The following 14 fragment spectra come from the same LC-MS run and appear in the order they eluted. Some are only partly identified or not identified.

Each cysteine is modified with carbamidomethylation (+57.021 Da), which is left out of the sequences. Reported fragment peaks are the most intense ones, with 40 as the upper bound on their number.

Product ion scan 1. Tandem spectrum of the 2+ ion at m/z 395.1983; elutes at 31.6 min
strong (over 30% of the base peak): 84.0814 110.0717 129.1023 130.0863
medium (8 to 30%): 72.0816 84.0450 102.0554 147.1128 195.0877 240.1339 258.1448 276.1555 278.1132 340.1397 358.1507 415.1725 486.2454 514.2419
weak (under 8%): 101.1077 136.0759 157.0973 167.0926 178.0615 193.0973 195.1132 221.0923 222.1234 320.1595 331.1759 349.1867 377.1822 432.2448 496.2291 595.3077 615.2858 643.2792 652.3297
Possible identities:
1. HGYGVEK (confidence 99%)
Explained intensity: 96%
Residues the ladder does not order: none
Identified fragments: immonium H (110.07), y1-H2O (129.10), immonium K-NH3 (84.08), y1-NH3 (130.09), y1 (147.11), immonium E (102.06), b2 (195.09), b4 (415.17), y2-H2O (258.14), immonium V (72.08), b5 (514.24), a5 (486.25), immonium E-H2O (84.05), y2 (276.16), int(GYG) (278.11), b3-H2O (340.14), b3 (358.15), a2 (167.09), y6 (652.33), int(GY) (221.09), y4 (432.24), int(GV) (157.10), int(GYGV) (377.18), a6 (615.29), immonium Y (136.08), immonium K (101.11), int(YGV) (320.16), y5 (595.31), b6 (643.28), int(GY-CO) (193.10), b5-H2O (496.23)

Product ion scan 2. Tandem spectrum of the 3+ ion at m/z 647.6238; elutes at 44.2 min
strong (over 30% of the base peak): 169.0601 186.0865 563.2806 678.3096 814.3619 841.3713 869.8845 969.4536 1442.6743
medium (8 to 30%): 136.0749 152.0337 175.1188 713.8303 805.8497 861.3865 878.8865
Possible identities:
1. GQQSDINNDKYDTEGTR (confidence 90%)
Explained intensity: 80%
Residues the ladder does not order: G1-Q2, S4-D9, T13-T16
Identified fragments: y7 (841.37), b2-NH3 (169.06), y5 (563.28), b2 (186.09), y6 (678.31), y15-NH3(2+) (869.88), y8 (969.45), y14(2+) (814.36), y14-NH3(2+) (805.85), immonium Y (136.07), y1 (175.12)

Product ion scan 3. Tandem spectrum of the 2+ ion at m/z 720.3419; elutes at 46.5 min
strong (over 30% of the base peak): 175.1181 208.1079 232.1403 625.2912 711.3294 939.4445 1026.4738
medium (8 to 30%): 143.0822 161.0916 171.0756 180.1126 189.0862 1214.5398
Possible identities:
1. QPSTSGGTVTYEGR (confidence 90%)
Explained intensity: 93%
Residues the ladder does not order: Q1-P2, S3-T4, G6-V9, T10-E12
Identified fragments: b2-H2O (208.11), precursor-H2O(2+) (711.33), y9 (939.44), y10 (1026.47), y2 (232.14), y5 (625.29), y1 (175.12), int(ST-CO) (161.09), y12 (1214.54), int(ST-H2O) (171.08), int(ST) (189.09)

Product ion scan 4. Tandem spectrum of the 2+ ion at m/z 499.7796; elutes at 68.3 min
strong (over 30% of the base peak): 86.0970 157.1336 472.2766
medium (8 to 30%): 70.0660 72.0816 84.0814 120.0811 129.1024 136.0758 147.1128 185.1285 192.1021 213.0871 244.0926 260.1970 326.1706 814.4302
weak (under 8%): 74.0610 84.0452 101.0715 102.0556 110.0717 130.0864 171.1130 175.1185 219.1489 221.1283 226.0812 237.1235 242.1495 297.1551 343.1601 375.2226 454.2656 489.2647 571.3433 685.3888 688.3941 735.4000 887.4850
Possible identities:
1. AIENVPDLK (confidence 99%)
Explained intensity: 80%
Residues the ladder does not order: A1-I2
Identified fragments: a2 (157.13), immonium L/I (86.10), y4 (472.28), immonium P (70.07), y2 (260.20), b2 (185.13), immonium V (72.08), y1-H2O (129.10), int(PD) (213.09), y7 (814.43), y1 (147.11), int(EN) (244.09), int(PDL) (326.17), immonium K-NH3 (84.08), immonium E (102.06), immonium E-H2O (84.05), y6 (685.39), int(ENV) (343.16), y1-NH3 (130.09), int(EN-H2O) (226.08), y5 (571.34), y4-H2O (454.27), y3 (375.22)

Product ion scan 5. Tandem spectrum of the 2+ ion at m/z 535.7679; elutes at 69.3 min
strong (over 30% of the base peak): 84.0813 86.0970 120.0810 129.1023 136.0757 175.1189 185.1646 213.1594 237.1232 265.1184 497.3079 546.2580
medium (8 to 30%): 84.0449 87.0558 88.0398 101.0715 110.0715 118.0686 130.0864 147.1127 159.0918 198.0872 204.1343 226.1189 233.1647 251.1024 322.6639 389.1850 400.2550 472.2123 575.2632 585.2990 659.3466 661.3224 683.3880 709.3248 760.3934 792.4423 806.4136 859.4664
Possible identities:
1. TYFLGGAGER (confidence 90%)
Explained intensity: 48%
Residues the ladder does not order: T1-Y2, G5-E9
Identified fragments: immonium L/I (86.10), immonium F (120.08), a2 (237.12), immonium Y (136.08), y1 (175.12), b2 (265.12), y6 (546.26), y8 (806.41), y7 (659.35), immonium E-H2O (84.04), y5-NH3 (472.21)

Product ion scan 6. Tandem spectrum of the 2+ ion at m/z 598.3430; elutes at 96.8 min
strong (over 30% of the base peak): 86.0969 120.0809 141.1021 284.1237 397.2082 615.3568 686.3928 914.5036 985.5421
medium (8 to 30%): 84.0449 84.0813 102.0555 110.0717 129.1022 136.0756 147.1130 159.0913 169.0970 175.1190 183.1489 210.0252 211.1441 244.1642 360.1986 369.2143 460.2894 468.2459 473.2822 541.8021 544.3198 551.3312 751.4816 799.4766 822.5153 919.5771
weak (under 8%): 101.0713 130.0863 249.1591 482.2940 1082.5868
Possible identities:
1. LPADLAAAIGAGR (confidence 99%)
Explained intensity: 70%
Residues the ladder does not order: G10-G12
Identified fragments: immonium L/I (86.10), int(PAD) (284.12), y8 (686.39), y7 (615.36), y11 (985.54), b4 (397.21), int(PA-CO) (141.10), y10 (914.50), y9 (799.48), int(PA) (169.10), y6 (544.32), a2 (183.15), b2 (211.14), y4 (360.20), y1 (175.12), y5 (473.28), a4 (369.21), int(PADLA) (468.25), y12(2+) (541.80), y12 (1082.59)

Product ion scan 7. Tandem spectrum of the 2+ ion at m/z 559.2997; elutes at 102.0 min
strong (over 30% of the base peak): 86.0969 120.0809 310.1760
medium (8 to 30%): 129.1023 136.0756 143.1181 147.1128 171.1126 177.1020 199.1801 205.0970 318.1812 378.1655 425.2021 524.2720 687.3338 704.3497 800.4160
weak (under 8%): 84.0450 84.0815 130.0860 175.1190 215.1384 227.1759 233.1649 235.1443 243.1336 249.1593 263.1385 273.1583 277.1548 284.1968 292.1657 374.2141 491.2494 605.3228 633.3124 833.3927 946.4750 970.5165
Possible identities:
1. FGLIYVDYK (confidence 95%)
2. FGIIYVDYK (confidence 5%)
Mass alone cannot separate the I and L versions.
Explained intensity: 83%
Residues the ladder does not order: none
Identified fragments for the first candidate: immonium L/I (86.10), immonium F (120.08), y2 (310.18), b2 (205.10), y5 (687.33), immonium Y (136.08), y3 (425.20), b3 (318.18), y1 (147.11), y1-H2O (129.10), int(YVD) (378.17), int(LI-CO) (199.18), a2 (177.10), y6 (800.42), y4 (524.27), int(IY) (277.15), immonium K-NH3 (84.08), int(IY-CO) (249.16), int(YV-CO) (235.14), y1-NH3 (130.09), y8 (970.52), int(YV) (263.14), int(IYVD) (491.25), y2-H2O (292.17), int(LI) (227.18)
Probably co-isolated: VALEACVQAR, 2+, precursor 558.79. Ions: b2 (171.11), y1 (175.12), b3 (284.20), y3 (374.21), y5 (633.31), y6 (704.35), y7 (833.39), y8 (946.48)

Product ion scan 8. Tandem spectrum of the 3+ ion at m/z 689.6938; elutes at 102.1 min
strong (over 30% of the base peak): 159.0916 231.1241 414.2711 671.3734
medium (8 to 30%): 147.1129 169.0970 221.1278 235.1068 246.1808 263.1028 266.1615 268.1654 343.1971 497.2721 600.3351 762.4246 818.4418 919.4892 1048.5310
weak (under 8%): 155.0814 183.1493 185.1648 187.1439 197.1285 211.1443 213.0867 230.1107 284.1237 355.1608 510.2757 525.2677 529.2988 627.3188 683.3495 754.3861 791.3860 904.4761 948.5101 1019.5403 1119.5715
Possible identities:
1. KHPGLTQWAETFAADPAVK (confidence 99%)
Explained intensity: 74%
Residues the ladder does not order: K1-H2, P3-Q7, P16-A17
Identified fragments: y4 (414.27), immonium W (159.09), y7 (671.37), y6 (600.34), y8 (818.44), y9 (919.49), int(PGL) (268.17), b2 (266.16), int(LTQ) (343.20), int(PA) (169.10), b7 (762.42), y10 (1048.53), y2 (246.18), int(PGLTQ) (497.27), y1 (147.11), y5 (529.30), int(PG) (155.08), y11 (1119.57), int(ADP) (284.12), b9(2+) (510.28), int(DP) (213.09), b9 (1019.54), b8 (948.51), int(PGLTQW) (683.35), int(AADP) (355.16)

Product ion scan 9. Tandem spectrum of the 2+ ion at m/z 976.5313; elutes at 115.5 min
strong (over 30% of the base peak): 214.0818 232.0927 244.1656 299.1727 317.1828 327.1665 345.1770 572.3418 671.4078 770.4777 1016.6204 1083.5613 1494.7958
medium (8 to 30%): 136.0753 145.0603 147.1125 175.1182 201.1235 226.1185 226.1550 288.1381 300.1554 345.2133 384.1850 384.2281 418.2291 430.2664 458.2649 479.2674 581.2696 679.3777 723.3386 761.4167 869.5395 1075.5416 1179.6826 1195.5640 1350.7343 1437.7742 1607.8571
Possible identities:
1. SGSLIGSGNYFVVVGLGTPK (confidence 99%)
Explained intensity: 77%
Residues the ladder does not order: S1-G2, G8-N9, G15-G17
Identified fragments: b4-H2O (327.17), y15 (1494.80), b3 (232.09), y6 (572.34), b4 (345.18), y2 (244.17), a4 (317.18), y8 (770.48), b3-H2O (214.08), y7 (671.41), y10 (1016.62), a5 (430.27), b2 (145.06), int(SL) (201.12), y13 (1350.73), y4-H2O (384.23), b5 (458.26), y2-H2O (226.16), y14 (1437.77), immonium Y (136.08), y9 (869.54), y3 (345.21), y1 (147.11), b17 (1607.86), y11 (1179.68)

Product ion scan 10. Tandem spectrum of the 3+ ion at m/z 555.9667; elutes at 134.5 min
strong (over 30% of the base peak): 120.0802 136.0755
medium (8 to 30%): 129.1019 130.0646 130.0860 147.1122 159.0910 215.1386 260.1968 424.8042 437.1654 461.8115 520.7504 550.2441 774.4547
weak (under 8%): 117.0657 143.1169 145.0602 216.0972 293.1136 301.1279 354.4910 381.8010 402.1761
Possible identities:
1. SGYELQTLTNWLLK (confidence 90%)
Explained intensity: 72%
Residues the ladder does not order: S1-G2, Y3-E4, Q6-L8, T9-L12
Identified fragments: immonium Y (136.08), y6 (774.45), immonium W (159.09), y1-H2O (129.10), y1 (147.11), y2 (260.20), int(TL) (215.14), b5 (550.24), b4 (437.17), y1-NH3 (130.09), int(TN) (216.10), int(NW) (301.13), int(YE) (293.11), int(TNW) (402.18), b2 (145.06), a2 (117.07)

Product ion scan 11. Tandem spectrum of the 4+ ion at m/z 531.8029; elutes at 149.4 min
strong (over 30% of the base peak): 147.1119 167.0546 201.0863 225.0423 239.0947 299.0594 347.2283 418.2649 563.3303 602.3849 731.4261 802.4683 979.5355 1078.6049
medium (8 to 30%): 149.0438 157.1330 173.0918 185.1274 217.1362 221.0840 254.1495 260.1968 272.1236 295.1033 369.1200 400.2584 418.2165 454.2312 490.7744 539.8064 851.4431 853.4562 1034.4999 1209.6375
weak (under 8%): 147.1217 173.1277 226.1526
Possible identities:
1. KPLSHPTFAVMIAEAIASLK (confidence 99%)
Explained intensity: 63%
Residues the ladder does not order: K1-P2, L3-H5, P6-A9, A15-I16
Identified fragments: y4 (418.26), y6 (602.38), y3 (347.23), y7 (731.43), y8 (802.47), int(AE) (201.09), b10 (1078.60), y1 (147.11), b9 (979.54), b5 (563.33), int(AEA) (272.12), y2 (260.20), int(AE-CO) (173.09), b10(2+) (539.81), int(IA-CO) (157.13), b11 (1209.64), int(IA) (185.13), y4-H2O (400.26), b2 (226.15)

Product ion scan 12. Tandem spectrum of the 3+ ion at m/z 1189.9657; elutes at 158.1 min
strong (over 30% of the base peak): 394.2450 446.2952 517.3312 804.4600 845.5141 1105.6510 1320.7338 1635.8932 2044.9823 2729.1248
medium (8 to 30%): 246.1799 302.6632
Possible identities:
1. EEPPAKPLAEPSSSVLATQESVSQFITQVASLVK (confidence 60%)
Identified fragments: int(PPAK) (394.25), y12 (1320.73), b20-NH3 (2044.98), y5 (517.33), y8 (845.51), y15 (1635.89), y10 (1105.65), y4 (446.30), y2 (246.18)

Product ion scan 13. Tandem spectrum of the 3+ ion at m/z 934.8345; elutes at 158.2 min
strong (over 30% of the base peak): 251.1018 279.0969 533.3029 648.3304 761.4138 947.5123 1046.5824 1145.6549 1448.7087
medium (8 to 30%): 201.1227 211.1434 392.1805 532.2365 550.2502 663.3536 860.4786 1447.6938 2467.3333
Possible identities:
1. DYISAIANELKDNPLVVSVLDGSTLR (confidence 90%)
Explained intensity: 87%
Residues the ladder does not order: D1-Y2, S4-A5, I6-N13, P14-L15, G22-R26
Identified fragments: y9 (947.51), y5 (533.30), y7 (761.41), a2 (251.10), y10 (1046.58), y6 (648.33), b2 (279.10), y11 (1145.65), int(PL) (211.14), b13 (1447.69), b5-H2O (532.24), y8 (860.48), int(IS) (201.12), b3 (392.18), b5 (550.25)

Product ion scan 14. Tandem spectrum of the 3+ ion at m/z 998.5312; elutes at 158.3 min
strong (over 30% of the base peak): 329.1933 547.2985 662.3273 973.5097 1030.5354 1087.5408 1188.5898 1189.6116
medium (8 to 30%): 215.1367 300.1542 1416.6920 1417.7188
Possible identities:
1. ITYADLYQLAGVVAVEVTGGPTIDFAPGR (confidence 90%)
Explained intensity: 89%
Residues the ladder does not order: I1-T2, Y3-V15, E16-V17, P21-I23, F25-A26, P27-R29
Identified fragments: y11 (1087.54), y12 (1188.59), y6 (662.33), y3 (329.19), y9 (973.51), y10 (1030.54), y5 (547.30), y14 (1416.69), int(ADL) (300.15), b2 (215.14)

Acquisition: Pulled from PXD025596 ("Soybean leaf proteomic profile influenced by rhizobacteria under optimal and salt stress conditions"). The analysed material came from Glycine max. Conditions of this sample: material: leaf; setting: growth chamber, vermiculite; time: 28 days after planting. The proteins had been digested by trypsin. Mass spectrometer used: Q Exactive HF.